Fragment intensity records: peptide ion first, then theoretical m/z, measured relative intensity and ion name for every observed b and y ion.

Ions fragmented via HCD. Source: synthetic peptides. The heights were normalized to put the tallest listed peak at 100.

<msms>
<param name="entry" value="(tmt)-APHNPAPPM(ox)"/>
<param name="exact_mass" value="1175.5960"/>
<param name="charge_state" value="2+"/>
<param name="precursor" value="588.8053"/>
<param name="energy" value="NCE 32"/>
<data>
  <pt mz="817.452" intensity="72" ion="b6+"/>
  <pt mz="746.415" intensity="12" ion="b5+"/>
  <pt mz="649.362" intensity="24" ion="b4+"/>
  <pt mz="535.319" intensity="10" ion="b3+"/>
  <pt mz="528.249" intensity="2" ion="y5+"/>
  <pt mz="457.756" intensity="3" ion="b7++"/>
  <pt mz="409.230" intensity="24" ion="b6++"/>
  <pt mz="398.260" intensity="1" ion="b2+"/>
  <pt mz="373.711" intensity="7" ion="b5++"/>
  <pt mz="360.159" intensity="100" ion="y3+"/>
  <pt mz="325.185" intensity="24" ion="b4++"/>
  <pt mz="301.207" intensity="5" ion="b1+"/>
  <pt mz="263.106" intensity="14" ion="y2+"/>
  <pt mz="166.053" intensity="3" ion="y1+"/>
</data>
</msms>

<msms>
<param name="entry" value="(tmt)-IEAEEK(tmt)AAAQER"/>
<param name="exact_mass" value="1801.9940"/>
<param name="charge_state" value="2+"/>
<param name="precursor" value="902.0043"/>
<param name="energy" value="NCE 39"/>
<data>
  <pt mz="1460.754" intensity="24" ion="y11+"/>
  <pt mz="1331.712" intensity="25" ion="y10+"/>
  <pt mz="1260.675" intensity="13" ion="y9+"/>
  <pt mz="1229.714" intensity="12" ion="b7+"/>
  <pt mz="1158.677" intensity="16" ion="b6+"/>
  <pt mz="1131.632" intensity="20" ion="y8+"/>
  <pt mz="1002.589" intensity="27" ion="y7+"/>
  <pt mz="814.948" intensity="38" ion="b11++"/>
  <pt mz="801.419" intensity="33" ion="b5+"/>
  <pt mz="750.427" intensity="27" ion="b10++"/>
  <pt mz="730.881" intensity="10" ion="y11++"/>
  <pt mz="686.398" intensity="21" ion="b9++"/>
  <pt mz="672.377" intensity="38" ion="b4+"/>
  <pt mz="666.359" intensity="25" ion="y10++"/>
  <pt mz="650.879" intensity="26" ion="b8++"/>
  <pt mz="645.331" intensity="31" ion="y6+"/>
  <pt mz="615.361" intensity="18" ion="b7++"/>
  <pt mz="579.842" intensity="13" ion="b6++"/>
  <pt mz="574.294" intensity="26" ion="y5+"/>
  <pt mz="566.320" intensity="11" ion="y8++"/>
  <pt mz="543.334" intensity="23" ion="b3+"/>
  <pt mz="503.257" intensity="19" ion="y4+"/>
  <pt mz="501.798" intensity="20" ion="y7++"/>
  <pt mz="472.297" intensity="68" ion="b2+"/>
  <pt mz="432.220" intensity="15" ion="y3+"/>
  <pt mz="343.254" intensity="68" ion="b1+"/>
  <pt mz="304.162" intensity="9" ion="y2+"/>
  <pt mz="175.119" intensity="100" ion="y1+"/>
</data>
</msms>

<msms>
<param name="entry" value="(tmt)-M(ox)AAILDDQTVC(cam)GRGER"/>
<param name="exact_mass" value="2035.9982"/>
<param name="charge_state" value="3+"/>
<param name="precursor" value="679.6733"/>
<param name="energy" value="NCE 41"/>
<data>
  <pt mz="1177.538" intensity="2" ion="y10+"/>
  <pt mz="1062.511" intensity="5" ion="y9+"/>
  <pt mz="934.452" intensity="6" ion="y8+"/>
  <pt mz="833.405" intensity="5" ion="y7+"/>
  <pt mz="830.907" intensity="21" ion="y15++"/>
  <pt mz="795.389" intensity="11" ion="y14++"/>
  <pt mz="759.870" intensity="3" ion="y13++"/>
  <pt mz="745.448" intensity="3" ion="b5+"/>
  <pt mz="734.336" intensity="6" ion="y6+"/>
  <pt mz="703.328" intensity="5" ion="y12++"/>
  <pt mz="646.786" intensity="2" ion="y11++"/>
  <pt mz="632.364" intensity="23" ion="b4+"/>
  <pt mz="589.273" intensity="42" ion="y10++"/>
  <pt mz="574.306" intensity="7" ion="y5+"/>
  <pt mz="531.759" intensity="67" ion="y9++"/>
  <pt mz="519.280" intensity="30" ion="b3+"/>
  <pt mz="467.730" intensity="7" ion="y8++"/>
  <pt mz="448.243" intensity="15" ion="b2+"/>
  <pt mz="417.206" intensity="7" ion="y7++"/>
  <pt mz="377.206" intensity="10" ion="b1+"/>
  <pt mz="367.672" intensity="6" ion="y6++"/>
  <pt mz="361.183" intensity="33" ion="y3+"/>
  <pt mz="304.162" intensity="5" ion="y2+"/>
  <pt mz="287.656" intensity="7" ion="y5++"/>
  <pt mz="259.146" intensity="1" ion="y4++"/>
  <pt mz="181.095" intensity="4" ion="y3++"/>
  <pt mz="175.119" intensity="100" ion="y1+"/>
</data>
</msms>

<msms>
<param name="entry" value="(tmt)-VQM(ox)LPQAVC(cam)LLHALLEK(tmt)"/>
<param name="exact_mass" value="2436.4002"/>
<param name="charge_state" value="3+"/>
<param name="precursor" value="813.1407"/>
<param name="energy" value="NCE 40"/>
<data>
  <pt mz="1720.998" intensity="3" ion="y13+"/>
  <pt mz="1498.832" intensity="9" ion="b11+"/>
  <pt mz="1495.887" intensity="2" ion="y11+"/>
  <pt mz="1424.850" intensity="3" ion="y10+"/>
  <pt mz="1385.748" intensity="8" ion="b10+"/>
  <pt mz="1325.781" intensity="10" ion="y9+"/>
  <pt mz="1272.664" intensity="10" ion="b9+"/>
  <pt mz="1165.751" intensity="6" ion="y8+"/>
  <pt mz="1112.634" intensity="18" ion="b8+"/>
  <pt mz="1052.667" intensity="17" ion="y7+"/>
  <pt mz="1013.565" intensity="25" ion="b7+"/>
  <pt mz="942.528" intensity="15" ion="b6+"/>
  <pt mz="939.582" intensity="57" ion="y6+"/>
  <pt mz="910.510" intensity="2" ion="b14++"/>
  <pt mz="861.003" intensity="6" ion="y13++"/>
  <pt mz="853.968" intensity="4" ion="b13++"/>
  <pt mz="818.449" intensity="4" ion="b12++"/>
  <pt mz="814.469" intensity="2" ion="b5+"/>
  <pt mz="812.476" intensity="2" ion="y12++"/>
  <pt mz="802.524" intensity="100" ion="y5+"/>
  <pt mz="748.447" intensity="2" ion="y11++"/>
  <pt mz="731.486" intensity="84" ion="y4+"/>
  <pt mz="717.417" intensity="89" ion="b4+"/>
  <pt mz="712.928" intensity="2" ion="y10++"/>
  <pt mz="663.394" intensity="3" ion="y9++"/>
  <pt mz="618.402" intensity="66" ion="y3+"/>
  <pt mz="604.333" intensity="29" ion="b3+"/>
  <pt mz="526.837" intensity="1" ion="y7++"/>
  <pt mz="505.318" intensity="53" ion="y2+"/>
  <pt mz="470.295" intensity="18" ion="y6++"/>
  <pt mz="457.297" intensity="23" ion="b2+"/>
  <pt mz="376.276" intensity="50" ion="y1+"/>
  <pt mz="329.239" intensity="17" ion="b1+"/>
</data>
</msms>

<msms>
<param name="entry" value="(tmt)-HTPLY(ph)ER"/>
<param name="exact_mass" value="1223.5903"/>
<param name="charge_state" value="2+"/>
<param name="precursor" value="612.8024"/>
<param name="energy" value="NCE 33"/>
<data>
  <pt mz="1050.486" intensity="44" ion="b6+"/>
  <pt mz="921.443" intensity="8" ion="b5+"/>
  <pt mz="858.376" intensity="66" ion="y6+"/>
  <pt mz="757.328" intensity="99" ion="y5+"/>
  <pt mz="678.414" intensity="20" ion="b4+"/>
  <pt mz="547.191" intensity="10" ion="y3+"/>
  <pt mz="525.747" intensity="9" ion="b6++"/>
  <pt mz="468.277" intensity="85" ion="b2+"/>
  <pt mz="461.225" intensity="12" ion="b5++"/>
  <pt mz="367.229" intensity="81" ion="b1+"/>
  <pt mz="339.710" intensity="5" ion="b4++"/>
  <pt mz="304.162" intensity="7" ion="y2+"/>
  <pt mz="175.119" intensity="100" ion="y1+"/>
</data>
</msms>

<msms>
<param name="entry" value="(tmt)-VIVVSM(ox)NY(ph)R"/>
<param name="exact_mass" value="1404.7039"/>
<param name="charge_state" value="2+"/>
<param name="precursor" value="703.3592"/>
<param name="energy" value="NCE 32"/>
<data>
  <pt mz="1231.599" intensity="4" ion="b8+"/>
  <pt mz="1077.480" intensity="19" ion="y8+"/>
  <pt mz="988.570" intensity="2" ion="b7+"/>
  <pt mz="964.396" intensity="12" ion="y7+"/>
  <pt mz="874.527" intensity="3" ion="b6+"/>
  <pt mz="865.327" intensity="10" ion="y6+"/>
  <pt mz="766.259" intensity="13" ion="y5+"/>
  <pt mz="727.492" intensity="14" ion="b5+"/>
  <pt mz="679.227" intensity="2" ion="y4+"/>
  <pt mz="640.460" intensity="41" ion="b4+"/>
  <pt mz="541.391" intensity="47" ion="b3+"/>
  <pt mz="532.192" intensity="7" ion="y3+"/>
  <pt mz="442.323" intensity="57" ion="b2+"/>
  <pt mz="418.149" intensity="4" ion="y2+"/>
  <pt mz="329.239" intensity="100" ion="b1+"/>
  <pt mz="175.119" intensity="20" ion="y1+"/>
</data>
</msms>

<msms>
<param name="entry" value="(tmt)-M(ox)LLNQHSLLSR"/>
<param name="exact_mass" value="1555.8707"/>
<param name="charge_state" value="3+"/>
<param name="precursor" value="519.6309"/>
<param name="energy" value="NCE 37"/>
<data>
  <pt mz="954.512" intensity="8" ion="y8+"/>
  <pt mz="845.475" intensity="13" ion="b5+"/>
  <pt mz="840.469" intensity="5" ion="y7+"/>
  <pt mz="717.417" intensity="16" ion="b4+"/>
  <pt mz="712.410" intensity="38" ion="y6+"/>
  <pt mz="603.374" intensity="14" ion="b3+"/>
  <pt mz="591.829" intensity="5" ion="b8++"/>
  <pt mz="575.351" intensity="100" ion="y5+"/>
  <pt mz="535.287" intensity="5" ion="b7++"/>
  <pt mz="490.290" intensity="27" ion="b2+"/>
  <pt mz="488.319" intensity="26" ion="y4+"/>
  <pt mz="377.206" intensity="12" ion="b1+"/>
  <pt mz="356.709" intensity="11" ion="y6++"/>
  <pt mz="262.151" intensity="5" ion="y2+"/>
  <pt mz="175.119" intensity="46" ion="y1+"/>
</data>
</msms>

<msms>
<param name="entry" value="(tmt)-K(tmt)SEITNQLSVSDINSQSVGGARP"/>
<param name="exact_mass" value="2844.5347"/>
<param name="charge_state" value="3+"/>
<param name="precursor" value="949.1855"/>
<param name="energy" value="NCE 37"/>
<data>
  <pt mz="1586.813" intensity="3" ion="y16+"/>
  <pt mz="1473.729" intensity="16" ion="y15+"/>
  <pt mz="1386.697" intensity="8" ion="y14+"/>
  <pt mz="1372.820" intensity="2" ion="b8+"/>
  <pt mz="1287.629" intensity="27" ion="y13+"/>
  <pt mz="1259.736" intensity="6" ion="b7+"/>
  <pt mz="1200.597" intensity="11" ion="y12+"/>
  <pt mz="1131.677" intensity="11" ion="b6+"/>
  <pt mz="1085.570" intensity="22" ion="y11+"/>
  <pt mz="1017.634" intensity="5" ion="b5+"/>
  <pt mz="994.557" intensity="2" ion="b14++"/>
  <pt mz="972.486" intensity="24" ion="y10+"/>
  <pt mz="916.587" intensity="8" ion="b4+"/>
  <pt mz="880.993" intensity="11" ion="b12++"/>
  <pt mz="858.443" intensity="14" ion="y9+"/>
  <pt mz="823.480" intensity="3" ion="b11++"/>
  <pt mz="803.503" intensity="12" ion="b3+"/>
  <pt mz="779.964" intensity="2" ion="b10++"/>
  <pt mz="771.411" intensity="11" ion="y8+"/>
  <pt mz="730.430" intensity="26" ion="b9++"/>
  <pt mz="686.914" intensity="26" ion="b8++"/>
  <pt mz="674.460" intensity="2" ion="b2+"/>
  <pt mz="643.352" intensity="10" ion="y7+"/>
  <pt mz="630.372" intensity="100" ion="b7++"/>
  <pt mz="587.428" intensity="9" ion="b1+"/>
  <pt mz="566.342" intensity="42" ion="b6++"/>
  <pt mz="556.320" intensity="6" ion="y6+"/>
  <pt mz="509.321" intensity="16" ion="b5++"/>
  <pt mz="458.797" intensity="13" ion="b4++"/>
  <pt mz="457.252" intensity="13" ion="y5+"/>
  <pt mz="402.255" intensity="28" ion="b3++"/>
  <pt mz="400.230" intensity="2" ion="y4+"/>
  <pt mz="337.734" intensity="2" ion="b2++"/>
  <pt mz="294.218" intensity="2" ion="b1++"/>
  <pt mz="272.172" intensity="3" ion="y2+"/>
</data>
</msms>

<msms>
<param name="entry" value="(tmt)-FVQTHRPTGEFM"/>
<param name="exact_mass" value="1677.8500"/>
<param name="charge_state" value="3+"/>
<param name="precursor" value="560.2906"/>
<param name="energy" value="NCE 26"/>
<data>
  <pt mz="837.392" intensity="2" ion="y7+"/>
  <pt mz="765.407" intensity="57" ion="b11++"/>
  <pt mz="705.413" intensity="2" ion="b4+"/>
  <pt mz="691.873" intensity="100" ion="b10++"/>
  <pt mz="681.291" intensity="3" ion="y6+"/>
  <pt mz="627.351" intensity="5" ion="b9++"/>
  <pt mz="604.366" intensity="1" ion="b3+"/>
  <pt mz="598.841" intensity="3" ion="b8++"/>
  <pt mz="538.253" intensity="1" ion="y9++"/>
  <pt mz="499.790" intensity="8" ion="b6++"/>
  <pt mz="487.729" intensity="1" ion="y8++"/>
  <pt mz="476.307" intensity="2" ion="b2+"/>
  <pt mz="421.740" intensity="1" ion="b5++"/>
  <pt mz="297.127" intensity="20" ion="y2+"/>
  <pt mz="150.058" intensity="32" ion="y1+"/>
</data>
</msms>